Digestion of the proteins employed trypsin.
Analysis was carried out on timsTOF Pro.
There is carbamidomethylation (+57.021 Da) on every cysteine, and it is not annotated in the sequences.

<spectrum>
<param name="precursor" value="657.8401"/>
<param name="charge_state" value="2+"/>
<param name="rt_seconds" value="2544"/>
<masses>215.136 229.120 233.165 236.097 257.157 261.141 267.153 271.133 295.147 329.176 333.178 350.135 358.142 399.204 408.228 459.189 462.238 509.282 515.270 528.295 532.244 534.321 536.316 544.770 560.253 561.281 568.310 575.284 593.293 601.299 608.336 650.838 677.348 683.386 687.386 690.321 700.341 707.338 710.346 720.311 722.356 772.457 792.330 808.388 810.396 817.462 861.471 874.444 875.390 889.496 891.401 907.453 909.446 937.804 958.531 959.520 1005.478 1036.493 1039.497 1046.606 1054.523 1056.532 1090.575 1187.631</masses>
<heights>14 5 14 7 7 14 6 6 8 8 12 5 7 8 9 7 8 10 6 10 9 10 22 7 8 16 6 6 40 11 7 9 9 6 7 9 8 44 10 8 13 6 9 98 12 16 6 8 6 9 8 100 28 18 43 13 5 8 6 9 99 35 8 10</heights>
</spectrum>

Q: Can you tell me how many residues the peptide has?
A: A total of 11 residues.

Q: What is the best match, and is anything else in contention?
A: LFFVTNPYADK
Confidence: 0.99

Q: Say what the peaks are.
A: 333.18 y3+; 593.29 y5+; 707.34 y6+; 808.39 y7+; 907.45 y8+; 1054.52 y9+; 601.30 y10++; 408.23 b3+; 575.28 y5-H2O+; 233.17 a2+; 295.15 internal-FF; 350.14 internal-YAD; 462.24 internal-FVTN

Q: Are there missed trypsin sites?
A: There are none.

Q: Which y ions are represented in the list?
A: y3, y5, y6, y7, y8, y9 and y10.

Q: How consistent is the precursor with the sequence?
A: m/z (calc) = 657.8401; error = 0.0 ppm.